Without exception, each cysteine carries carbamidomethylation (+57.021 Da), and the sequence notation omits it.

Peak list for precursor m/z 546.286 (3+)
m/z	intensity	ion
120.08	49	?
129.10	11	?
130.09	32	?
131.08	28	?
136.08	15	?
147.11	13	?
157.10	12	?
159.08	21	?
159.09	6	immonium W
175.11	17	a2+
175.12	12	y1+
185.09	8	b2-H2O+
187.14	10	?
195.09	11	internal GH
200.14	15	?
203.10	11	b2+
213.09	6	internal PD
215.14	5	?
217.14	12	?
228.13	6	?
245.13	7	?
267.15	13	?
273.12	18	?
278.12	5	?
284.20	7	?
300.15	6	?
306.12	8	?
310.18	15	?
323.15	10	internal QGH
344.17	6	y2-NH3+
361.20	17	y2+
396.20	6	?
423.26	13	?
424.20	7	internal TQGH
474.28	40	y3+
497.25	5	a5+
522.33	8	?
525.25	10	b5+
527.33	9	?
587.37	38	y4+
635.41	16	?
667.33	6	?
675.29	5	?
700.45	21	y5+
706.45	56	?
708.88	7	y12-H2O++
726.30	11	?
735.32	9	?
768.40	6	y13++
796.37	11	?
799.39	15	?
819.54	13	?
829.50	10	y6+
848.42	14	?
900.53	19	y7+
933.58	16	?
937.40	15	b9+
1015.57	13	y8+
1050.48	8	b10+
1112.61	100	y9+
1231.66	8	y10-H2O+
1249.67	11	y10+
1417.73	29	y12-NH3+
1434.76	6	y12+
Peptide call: TTQGHPDAELLLWR
Estimated probability: 99%
Molecular formula: C73H113N21O22 | Monoisotopic mass: 1635.8369 Da | Matched intensity: 47% | Bonds covered: 12 of 13 | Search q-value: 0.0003 | Measured neutral mass: 1635.836 Da

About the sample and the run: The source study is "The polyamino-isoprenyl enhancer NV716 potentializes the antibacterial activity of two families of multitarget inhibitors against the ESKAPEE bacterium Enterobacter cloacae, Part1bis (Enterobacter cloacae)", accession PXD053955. Sample: Enterobacter cloacae. enzyme=trypsin. The mass spectrometer used for acquisition was Q Exactive Plus. These are deconvoluted peaks, so an ion of higher charge, the precursor included, can appear at its 1+ m/z.